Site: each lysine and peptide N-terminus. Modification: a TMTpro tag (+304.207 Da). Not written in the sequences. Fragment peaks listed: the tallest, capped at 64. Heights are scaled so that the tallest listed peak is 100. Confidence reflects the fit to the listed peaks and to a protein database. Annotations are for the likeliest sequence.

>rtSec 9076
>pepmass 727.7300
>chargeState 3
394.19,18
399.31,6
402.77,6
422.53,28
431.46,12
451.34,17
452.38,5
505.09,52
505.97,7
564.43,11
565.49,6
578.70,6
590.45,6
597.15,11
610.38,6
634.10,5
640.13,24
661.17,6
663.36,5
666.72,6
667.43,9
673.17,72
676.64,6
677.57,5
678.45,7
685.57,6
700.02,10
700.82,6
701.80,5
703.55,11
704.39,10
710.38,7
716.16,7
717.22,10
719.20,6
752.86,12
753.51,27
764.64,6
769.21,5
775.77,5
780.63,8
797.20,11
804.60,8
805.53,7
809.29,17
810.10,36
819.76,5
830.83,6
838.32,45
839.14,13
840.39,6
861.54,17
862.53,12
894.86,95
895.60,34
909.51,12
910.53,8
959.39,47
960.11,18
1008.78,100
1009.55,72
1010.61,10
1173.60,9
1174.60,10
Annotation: y3 +EVF 394.19, y5 +GL 564.43, y11 1173.60, b3 +GVE 590.45, b4 +I 703.55, b5 +T 804.60, b6 +G 861.54, b6 2+ 431.46, b7 2+ +F 505.09, b12 2+ 752.86, b14 2+ +LG 838.32, b15 2+ +L 894.86, b16 2+ +E 959.39, b4-H2O 685.57, b17 2+ or b7 1008.78, b6 isotope 862.53
Proposed peptide: GVEITGFPEAQALGLEVF [probable]
Mods: only the fixed ones | Calculated mass: 2180.1690 Da | Mass error: -0.4 ppm | Explained intensity: 43% | Bonds covered: 10 of 17 | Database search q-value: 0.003 | Protein: Trifunctional purine biosynthetic protein adenosine-3 (GART, P22102) | Residues: 351-368 | Observed mass: 2180.168 Da | Termini: one end was not made by the enzyme

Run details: Material from Homo sapiens was analysed. Recorded for this sample: strain: HEK293T; material: cultured cells; extract: AHA-labelled newly synthesized proteins, streptavidin enrichment. Protease used: trypsin. The fragmentation method was CID, and the measurements were made on Orbitrap Fusion Lumos. The fragment scans are low resolution (about ±0.5 m/z).